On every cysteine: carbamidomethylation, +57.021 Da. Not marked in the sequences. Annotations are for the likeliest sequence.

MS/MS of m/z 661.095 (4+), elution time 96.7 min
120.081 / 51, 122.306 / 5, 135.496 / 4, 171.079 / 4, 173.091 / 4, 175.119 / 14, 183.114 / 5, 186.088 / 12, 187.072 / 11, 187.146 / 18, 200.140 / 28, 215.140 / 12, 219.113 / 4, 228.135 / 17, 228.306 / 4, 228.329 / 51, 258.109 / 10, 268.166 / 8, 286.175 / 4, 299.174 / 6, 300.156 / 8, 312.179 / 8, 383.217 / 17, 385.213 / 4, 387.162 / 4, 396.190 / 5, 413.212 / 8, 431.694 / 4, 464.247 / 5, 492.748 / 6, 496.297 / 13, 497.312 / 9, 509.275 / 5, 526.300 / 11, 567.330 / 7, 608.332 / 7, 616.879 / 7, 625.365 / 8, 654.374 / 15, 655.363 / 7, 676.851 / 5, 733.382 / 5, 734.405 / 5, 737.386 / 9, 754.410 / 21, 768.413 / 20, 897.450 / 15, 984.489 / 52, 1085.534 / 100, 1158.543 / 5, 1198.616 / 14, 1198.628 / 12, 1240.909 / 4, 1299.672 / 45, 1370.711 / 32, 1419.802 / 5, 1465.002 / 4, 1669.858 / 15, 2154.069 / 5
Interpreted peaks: {"imm F": 120.081, "int(AT)": 173.091, "y1": 175.119, "int(GQ)": 186.088, "int(GE)": 187.072, "int(TL-28)": 187.146, "a2": 200.140, "int(TL)": 215.140, "int(FA)": 219.113, "b2": 228.135, "int(AGE)": 258.109, "int(LAT-18)": 268.166, "int(LAT)": 286.175, "int(LGQ)": 299.174, "int(GEL)": 300.156, "y2": 312.179, "y3": 383.217, "b4-17": 396.190, "b4": 413.212, "y9^2": 492.748, "y4": 496.297, "b5-17": 509.275, "b5": 526.300, "y5": 567.330, "b6": 625.365, "y6": 654.374, "y13-18^2": 676.851, "y14-18^2": 733.382, "b7-17": 737.386, "b7": 754.410, "y7": 768.413, "y8": 897.450, "y9": 984.489, "y10": 1085.534, "y11": 1198.616, "y12": 1299.672, "y13": 1370.711, "y16": 1669.858}
Potential peptides:
1) NLGQLVEFAGELATLTSENSALAHR - 99%
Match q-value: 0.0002
Protein match: LysM domain/BON superfamily protein (NCTC10529_01113, A0AAX2J3G1)
Location: 189-213
Taxon: Kingella kingae

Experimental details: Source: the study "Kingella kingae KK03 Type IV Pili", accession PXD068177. The specimen is from Kingella kingae PYKK081. Proteomic identification of proteins in purified type IV pili from wild-type Kingella kingae strain KK03, used to find the minor pilins that make up the pilus. A single pilus preparation was analysed; the rest of the study used genetics, adherence, motility and transformation assays. Protease: trypsin. MS/MS acquired on Orbitrap Exploris 480.